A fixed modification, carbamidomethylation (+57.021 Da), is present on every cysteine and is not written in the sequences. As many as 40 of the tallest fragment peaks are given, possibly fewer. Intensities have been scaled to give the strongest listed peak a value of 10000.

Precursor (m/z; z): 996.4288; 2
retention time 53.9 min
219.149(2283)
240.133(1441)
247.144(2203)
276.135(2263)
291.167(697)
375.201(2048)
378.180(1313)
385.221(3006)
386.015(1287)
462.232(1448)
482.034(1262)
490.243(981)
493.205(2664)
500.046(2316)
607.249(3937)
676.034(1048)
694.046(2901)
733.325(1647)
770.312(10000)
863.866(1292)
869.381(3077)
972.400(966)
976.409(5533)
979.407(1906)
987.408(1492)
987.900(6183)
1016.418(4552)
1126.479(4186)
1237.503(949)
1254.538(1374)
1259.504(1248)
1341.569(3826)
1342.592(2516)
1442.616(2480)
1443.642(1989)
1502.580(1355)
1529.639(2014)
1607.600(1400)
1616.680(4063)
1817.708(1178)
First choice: VFQSSTSQEQVYNDCAK via the M+1 peak [90%]
Bonds covered: 12 of 16; Species: Homo sapiens; Residues whose order the peaks leave open: V1-F2, E9-Q10, C15-K17
Annotated peaks:
| m/z | ion |
|---|---|
| 219.149 | a_2 |
| 247.144 | b_2 |
| 276.135 | internal FQ |
| 375.201 | b_3 |
| 378.180 | y_3 |
| 462.232 | b_4 |
| 493.205 | y_4 |
| 607.249 | y_5 |
| 770.312 | y_6 |
| 863.866 | y_15-H2O++ |
| 869.381 | y_7 |
| 1126.479 | y_9 |
| 1237.503 | y_10-NH3 |
| 1254.538 | y_10 |
| 1341.569 | y_11 |
| 1442.616 | y_12 |
| 1529.639 | y_13 |
| 1616.680 | y_14 |

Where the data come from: Origin (species): Homo sapiens. The sample: material: cell lysate tryptic digest; method: 1D RP UHPLC-MS/MS, 240 min gradient. The protease used was trypsin. Fragmented by HCD.